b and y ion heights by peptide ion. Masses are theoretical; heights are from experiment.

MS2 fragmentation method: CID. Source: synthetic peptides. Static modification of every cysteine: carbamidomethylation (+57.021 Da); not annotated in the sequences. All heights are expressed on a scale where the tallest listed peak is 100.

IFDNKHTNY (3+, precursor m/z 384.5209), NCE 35
182.081 7 y1
261.160 6 b2
376.187 4 b3
388.688 6 y6++
428.719 2 b7++
446.201 61 y7++
485.741 16 b8++
519.736 100 y8++

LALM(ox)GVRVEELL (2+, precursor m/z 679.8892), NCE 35
245.186 4 y2
298.213 1 b3
374.229 3 y3
428.757 2 b8++
445.248 2 b4
493.279 6 b9++
502.269 1 b5
503.271 3 y4
531.287 4 y9++
557.800 100 b10++
587.829 12 y10++
601.338 10 b6
602.340 8 y5
614.342 89 b11++
623.347 7 y11++
757.439 6 b7
758.441 12 y6
856.507 8 b8
857.509 4 y7
914.531 7 y8
985.550 13 b9
1061.566 4 y9
1114.593 25 b10
1174.650 2 y10
1227.677 3 b11

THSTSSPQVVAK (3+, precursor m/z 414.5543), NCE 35
147.113 1 y1
218.150 6 y2
239.114 1 b2
272.676 2 y5++
301.132 10 b6++
317.218 8 y3
321.203 100 y6++
349.659 2 b7++
364.719 12 y7++
408.235 7 y8++
427.194 1 b4
463.222 12 b9++
512.757 11 b10++
514.226 7 b5
544.345 6 y5
548.275 8 b11++
601.258 36 b6
641.398 38 y6
728.430 1 y7
826.369 1 b8

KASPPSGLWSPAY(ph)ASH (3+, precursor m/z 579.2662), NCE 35
200.139 1 b2
243.109 4 y2
279.091 1 y4++
287.171 9 b3
313.169 2 b7++
314.146 3 y3
363.136 100 y6++
369.711 6 b8++
384.224 4 b4
406.652 63 y7++
462.751 44 b9++
481.277 4 b5
499.692 46 y8++
506.267 92 b10++
554.793 15 b11++
556.234 31 y9++
557.176 41 y4
568.309 11 b6
590.311 4 b12++
625.330 5 b7
628.213 11 y5
676.787 1 y12++
711.826 5 b13++
725.265 91 y6
738.414 27 b8
747.345 1 b14++
768.830 6 y14++
790.861 4 b15++
804.348 5 y15++
812.297 36 y7
924.494 29 b9
998.377 4 y8
1011.526 39 b10

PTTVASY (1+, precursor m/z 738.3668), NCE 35
300.155 7 b3
399.224 29 b4
470.261 71 b5
540.266 14 y5
557.293 100 b6

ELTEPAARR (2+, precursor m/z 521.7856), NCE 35
175.119 17 y1
243.134 6 b2
285.677 83 y5++
331.220 2 y2
344.182 3 b3
350.198 5 y6++
400.722 18 y7++
402.257 4 y3
457.264 100 y8++
473.224 8 b4
570.277 45 b5
699.390 3 y6
800.437 8 y7
868.452 21 b8

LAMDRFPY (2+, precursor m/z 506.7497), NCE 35
185.128 26 b2
279.134 44 y2
316.169 3 b3
414.689 47 y6++
416.213 26 b7++
426.202 21 y3
431.196 9 b4
450.208 18 y7++
582.303 9 y4
587.297 9 b5
697.330 32 y5
734.365 50 b6
828.371 100 y6
899.408 12 y7

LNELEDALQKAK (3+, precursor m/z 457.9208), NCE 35
147.113 10 y1
218.150 8 y2
228.134 16 b2
237.655 2 y4++
294.197 20 y5++
329.716 100 y6++
346.245 13 y3
357.177 15 b3
387.229 29 y7++
451.751 80 y8++
470.261 12 b4
474.303 55 y4
508.293 13 y9++
572.814 21 y10++
577.806 4 b10++
587.388 28 y5
599.304 26 b5
613.325 14 b11++
629.836 39 y11++
658.425 9 y6
714.330 48 b6
773.452 9 y7
785.368 36 b7
898.452 3 b8
902.494 2 y8
1026.510 5 b9

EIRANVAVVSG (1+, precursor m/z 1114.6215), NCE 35
399.235 4 b3
584.315 4 b5
683.383 4 b6
754.421 4 b7
853.489 5 b8
872.495 4 y9
952.557 3 b9
985.579 100 y10
1039.589 12 b10

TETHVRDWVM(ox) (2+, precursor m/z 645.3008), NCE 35
231.098 4 b2
265.122 11 y2
332.145 2 b3
420.204 5 b7++
451.201 15 y3
469.204 11 b4
479.732 31 y7++
513.244 34 b8++
530.256 87 y8++
562.778 100 b9++
566.228 3 y4
568.273 26 b5
594.777 3 y9++
722.329 48 y5
724.374 12 b6
821.397 33 y6
839.401 26 b7
958.456 13 y7
1025.480 21 b8
1059.504 10 y8
1124.548 39 b9

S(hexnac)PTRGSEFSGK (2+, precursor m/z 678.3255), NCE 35
204.134 2 y2
438.235 2 y4
576.762 100 b9++
918.416 2 b7
1152.517 49 b9

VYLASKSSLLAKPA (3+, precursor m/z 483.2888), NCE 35
187.108 4 y2
250.166 3 y5++
263.139 24 b2
306.708 2 y6++
315.203 2 y3
331.697 1 b6++
375.213 1 b7++
376.223 8 b3
386.240 11 y4
418.729 2 b8++
447.260 7 b4
457.787 2 y9++
475.271 7 b9++
499.324 11 y5
501.303 10 y10++
531.813 4 b10++
534.292 1 b5
536.822 42 y11++
567.332 2 b11++
593.364 100 y12++
612.408 2 y6
631.379 8 b12++
674.895 15 y13++
679.906 4 b13++
836.451 2 b8
949.535 2 b9

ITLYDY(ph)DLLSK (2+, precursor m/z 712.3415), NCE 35
215.139 4 b2
234.145 7 y2
328.223 3 b3
347.229 6 y3
460.313 6 y4
467.202 1 y7++
491.286 5 b4
548.734 9 y8++
575.340 6 y5
605.276 85 y9++
606.313 14 b5
655.799 17 y10++
818.370 20 y6
849.343 2 b6
933.396 58 y7
964.370 6 b7
1077.454 4 b8
1096.460 100 y8
1190.538 6 b9
1209.544 45 y9
1277.570 3 b10
1310.592 5 y10

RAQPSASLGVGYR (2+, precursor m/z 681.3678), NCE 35
228.146 1 b2
332.692 3 y6++
338.182 3 y2
349.683 3 b7++
356.204 10 b3
395.204 9 y3
406.225 3 b8++
411.727 3 y8++
434.735 6 b9++
453.257 3 b4
484.270 6 b10++
494.272 6 y4
503.769 12 y10++
512.780 12 b11++
540.289 9 b5
551.294 21 y5
567.799 12 y11++
594.312 10 b12++
611.326 21 b6
664.378 100 y6
698.358 7 b7
751.410 10 y7
811.442 37 b8
822.447 18 y8
868.464 25 b9
909.479 12 y9
967.532 40 b10
1006.532 48 y10
1024.553 30 b11
1134.590 18 y11
1187.617 19 b12
1205.627 28 y12